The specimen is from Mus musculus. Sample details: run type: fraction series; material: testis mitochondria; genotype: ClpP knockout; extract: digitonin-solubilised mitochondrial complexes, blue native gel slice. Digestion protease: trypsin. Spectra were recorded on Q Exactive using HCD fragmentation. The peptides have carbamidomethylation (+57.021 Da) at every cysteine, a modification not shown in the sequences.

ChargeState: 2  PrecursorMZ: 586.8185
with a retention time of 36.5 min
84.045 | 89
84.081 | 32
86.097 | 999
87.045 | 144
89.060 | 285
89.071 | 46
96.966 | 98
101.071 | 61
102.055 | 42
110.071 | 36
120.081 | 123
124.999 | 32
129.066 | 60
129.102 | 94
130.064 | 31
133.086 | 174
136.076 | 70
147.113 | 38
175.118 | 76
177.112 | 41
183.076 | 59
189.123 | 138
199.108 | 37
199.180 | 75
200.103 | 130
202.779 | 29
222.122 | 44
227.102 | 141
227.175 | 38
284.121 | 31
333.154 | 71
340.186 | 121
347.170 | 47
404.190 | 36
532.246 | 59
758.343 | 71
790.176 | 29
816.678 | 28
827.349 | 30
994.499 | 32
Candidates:
* AQFGQPEILLG | almost certain
Monoisotopic mass: 1171.6237 Da
Precursor error: -1.1 ppm
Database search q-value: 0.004
Protein: Enoyl-CoA hydratase, mitochondrial (Echs1, Q8BH95)
Measured neutral mass: 1171.622 Da
Labelled peaks:
84.045 | 89 "imm. E-H2O"
84.081 | 32 "none"
86.097 | 999 "imm. L/I"
87.045 | 144 "none"
89.060 | 285 "none"
89.071 | 46 "none"
96.966 | 98 "none"
101.071 | 61 "imm. Q"
102.055 | 42 "imm. E"
110.071 | 36 "none"
120.081 | 123 "imm. F"
124.999 | 32 "none"
129.066 | 60 "none"
129.102 | 94 "none"
130.064 | 31 "none"
133.086 | 174 "none"
136.076 | 70 "none"
147.113 | 38 "none"
175.118 | 76 "none"
177.112 | 41 "none"
183.076 | 59 "b2-NH3"
189.123 | 138 "y2"
199.108 | 37 "internal-PE-CO"
199.180 | 75 "internal-IL-CO"
200.103 | 130 "b2"
202.779 | 29 "none"
222.122 | 44 "none"
227.102 | 141 "internal-PE"
227.175 | 38 "internal-IL"
284.121 | 31 "none"
333.154 | 71 "internal-QFG"
340.186 | 121 "internal-PEI"
347.170 | 47 "b3"
404.190 | 36 "b4"
532.246 | 59 "b5"
758.343 | 71 "b7"
790.176 | 29 "none"
816.678 | 28 "none"
827.349 | 30 "none"
994.499 | 32 "none"